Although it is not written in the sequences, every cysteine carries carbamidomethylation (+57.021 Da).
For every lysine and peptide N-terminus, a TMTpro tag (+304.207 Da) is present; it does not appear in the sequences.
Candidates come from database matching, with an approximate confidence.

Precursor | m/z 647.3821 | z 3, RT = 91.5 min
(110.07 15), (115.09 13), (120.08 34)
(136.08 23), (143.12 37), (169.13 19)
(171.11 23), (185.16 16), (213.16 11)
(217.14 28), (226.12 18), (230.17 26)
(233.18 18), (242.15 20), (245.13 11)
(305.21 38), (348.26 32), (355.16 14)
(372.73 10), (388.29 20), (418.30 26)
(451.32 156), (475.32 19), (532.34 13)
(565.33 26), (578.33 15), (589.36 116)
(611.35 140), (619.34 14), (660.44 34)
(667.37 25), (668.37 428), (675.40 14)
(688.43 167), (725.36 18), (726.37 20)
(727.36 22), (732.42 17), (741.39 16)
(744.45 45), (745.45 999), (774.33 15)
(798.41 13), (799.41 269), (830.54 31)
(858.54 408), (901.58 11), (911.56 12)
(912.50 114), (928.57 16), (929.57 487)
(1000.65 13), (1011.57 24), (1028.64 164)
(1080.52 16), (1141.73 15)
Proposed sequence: GLGGVGLAVIMGCK - high
Modified residues: only the fixed ones; Molecular formula: C73[13C]14H152N18[15N]4O22S2; Calculated mass: 1939.1244 Da; Precursor mass error: +0.0 ppm; Matched intensity: 87%; Measured neutral mass: 1939.124 Da; Specificity: one end was not made by the enzyme; Order not fixed by the main ion series: G1-L2
Fragment assignments: internal LG-CO (143.12), internal LG (171.11), internal VI-CO (185.16), internal VI (213.16), internal IM-CO (217.14), internal GLA (242.15), internal IM (245.13), tag ion (305.21), y1 (451.32), b2 (475.32), b3 (532.34), b4 (589.36), y2 (611.35), a5 (660.44), y3 (668.37), b5 (688.43), b6 (745.45), y4 (799.41), a7 (830.54), b7 (858.54), a8 (901.58), b8-H2O (911.56), y5 (912.50), b8 (929.57), a9 (1000.65), y6 (1011.57), b9 (1028.64), b10 (1141.73)

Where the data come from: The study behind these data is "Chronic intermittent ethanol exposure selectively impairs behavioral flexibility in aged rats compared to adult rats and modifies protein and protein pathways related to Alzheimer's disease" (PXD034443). The sample material stems from Rattus norvegicus. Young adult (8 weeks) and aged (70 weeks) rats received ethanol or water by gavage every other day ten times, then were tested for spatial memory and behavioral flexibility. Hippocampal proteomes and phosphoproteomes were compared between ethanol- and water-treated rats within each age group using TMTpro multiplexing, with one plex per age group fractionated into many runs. Sample details: material: hippocampus; time: aged (70 weeks old at start); tmt mix: ethanol gavage and water gavage rats; fraction: 1. The digesting enzyme was trypsin. Spectra from Q Exactive HF.